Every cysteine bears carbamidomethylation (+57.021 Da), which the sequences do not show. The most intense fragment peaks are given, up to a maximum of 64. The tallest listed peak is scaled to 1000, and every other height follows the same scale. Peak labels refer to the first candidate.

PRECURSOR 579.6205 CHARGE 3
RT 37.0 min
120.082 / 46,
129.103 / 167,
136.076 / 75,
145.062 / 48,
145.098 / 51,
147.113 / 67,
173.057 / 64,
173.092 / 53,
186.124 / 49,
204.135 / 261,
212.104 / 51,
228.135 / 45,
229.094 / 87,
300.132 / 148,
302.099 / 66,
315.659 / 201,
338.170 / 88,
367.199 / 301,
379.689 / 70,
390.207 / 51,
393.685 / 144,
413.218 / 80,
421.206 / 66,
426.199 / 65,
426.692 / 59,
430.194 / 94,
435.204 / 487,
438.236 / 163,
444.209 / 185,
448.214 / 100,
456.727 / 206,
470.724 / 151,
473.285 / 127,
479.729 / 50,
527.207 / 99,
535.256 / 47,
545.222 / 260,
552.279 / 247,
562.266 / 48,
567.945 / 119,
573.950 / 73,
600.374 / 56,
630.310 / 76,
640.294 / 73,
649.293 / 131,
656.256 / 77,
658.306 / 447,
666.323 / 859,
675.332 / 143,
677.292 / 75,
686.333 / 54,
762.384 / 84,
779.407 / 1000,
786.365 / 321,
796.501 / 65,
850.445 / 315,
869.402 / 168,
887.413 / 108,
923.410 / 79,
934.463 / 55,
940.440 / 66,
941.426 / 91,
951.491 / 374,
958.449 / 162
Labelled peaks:
147.113: y1
204.135: y2
367.199: y3
438.236: y4
552.279: y5
666.323: y6
779.407: y7
390.207: y7(2+)
850.445: y8
951.491: y9
173.057: b2
302.099: b3
430.194: b4
545.222: b5
658.306: b6
786.365: b7
393.685: b7(2+)
887.413: b8
444.209: b8(2+)
958.449: b9
479.729: b9(2+)
129.103: y1-H2O
186.124: y2-H2O
421.206: y4-NH3
535.256: y5-NH3
649.293: y6-NH3
762.384: y7-NH3
934.463: y9-NH3
527.207: b5-H2O
640.294: b6-H2O
869.402: b8-H2O
435.204: b8-H2O(2+)
940.440: b9-H2O
941.426: b9-NH3
470.724: b9-H2O(2+)
145.062: a2
630.310: a6
573.950: parent-NH3(3+)
145.098: int(TA-CO)
173.092: int(TA)
228.135: int(LN)
229.094: int(NN)
300.132: int(NNA)
413.218: int(ALNN)
136.076: imm Y
Candidate peptides:
  N(+0.98)GEKDIQTALNNAYGK 99%
PTMs: deamidation on N1
Calculated mass: 1735.8377 Da
Precursor error: +1.1 ppm
Neutral mass: 1735.840 Da
Order taken from the database: N1-G2

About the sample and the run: Biological source: Homo sapiens. Digested with trypsin. Fragmentation used: HCD.